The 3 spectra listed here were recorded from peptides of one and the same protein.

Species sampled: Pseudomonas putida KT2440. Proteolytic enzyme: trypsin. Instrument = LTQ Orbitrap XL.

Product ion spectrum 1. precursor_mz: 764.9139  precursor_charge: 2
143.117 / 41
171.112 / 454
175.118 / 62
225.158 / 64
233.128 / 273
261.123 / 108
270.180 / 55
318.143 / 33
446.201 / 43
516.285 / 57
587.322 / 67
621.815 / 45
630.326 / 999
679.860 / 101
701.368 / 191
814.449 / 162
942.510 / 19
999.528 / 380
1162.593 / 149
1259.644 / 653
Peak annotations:
* 143.117 = a2
* 171.112 = b2
* 175.118 = y1
* 233.128 = internal-PY-CO
* 261.123 = internal-PY
* 270.180 = b3
* 318.143 = internal-PYG
* 446.201 = internal-PYGQ
* 516.285 = y4
* 587.322 = b6
* 621.815 = y11-NH3(2+)
* 630.326 = y11(2+)
* 679.860 = y12(2+)
* 701.368 = y6
* 814.449 = y7
* 942.510 = b9
* 999.528 = y9
* 1162.593 = y10
* 1259.644 = y11
Match: VAVPYGQLNANQVR [high, 99%]

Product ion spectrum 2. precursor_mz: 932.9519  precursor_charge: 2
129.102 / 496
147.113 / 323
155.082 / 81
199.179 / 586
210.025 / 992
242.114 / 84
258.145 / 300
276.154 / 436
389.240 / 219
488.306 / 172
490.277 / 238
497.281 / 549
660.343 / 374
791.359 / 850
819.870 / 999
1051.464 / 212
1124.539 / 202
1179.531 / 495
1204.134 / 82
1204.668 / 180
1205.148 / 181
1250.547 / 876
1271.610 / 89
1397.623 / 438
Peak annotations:
* 129.102 = y1-H2O
* 147.113 = y1
* 155.082 = internal-GP
* 199.179 = a2
* 242.114 = internal-GPS
* 258.145 = y2-H2O
* 276.154 = y2
* 389.240 = y3
* 488.306 = y4
* 791.359 = y14(2+)
* 819.870 = y15(2+)
* 1051.464 = y9
* 1179.531 = y10
* 1250.547 = y11
* 1397.623 = y12
Match: ILGPSFAQDDM[+15.9949]ADVIEK [high, 99%]

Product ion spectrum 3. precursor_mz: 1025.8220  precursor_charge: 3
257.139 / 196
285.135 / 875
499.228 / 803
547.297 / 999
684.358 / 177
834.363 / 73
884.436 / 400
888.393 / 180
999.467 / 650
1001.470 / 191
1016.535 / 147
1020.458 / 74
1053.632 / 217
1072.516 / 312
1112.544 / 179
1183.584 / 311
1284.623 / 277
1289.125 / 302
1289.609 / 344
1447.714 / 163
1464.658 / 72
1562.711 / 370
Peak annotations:
* 257.139 = a2
* 285.135 = b2
* 499.228 = b4
* 547.297 = y5
* 684.358 = y6
* 884.436 = y8
* 888.393 = b7
* 999.467 = y9
* 1001.470 = b8
* 1072.516 = b9
* 1112.544 = y10
* 1183.584 = y11
* 1284.623 = y12
* 1289.125 = y23(2+)
* 1447.714 = y13
* 1562.711 = y14
Match: HFVDPEYLALDNVDYTALDAEHPGFAR [high, 99%]

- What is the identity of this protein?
  Sulphite reductase hemoprotein, beta subunit (cysI, Q88KB9).

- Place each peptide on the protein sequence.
  VAVPYGQLNANQVR (56-69), HFVDPEYLALDNVDYTALDAEHPGFAR (292-318), ILGPSFAQDDMADVIEK (498-514).

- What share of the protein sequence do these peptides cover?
  covered=58; length=550 residues; coverage=11%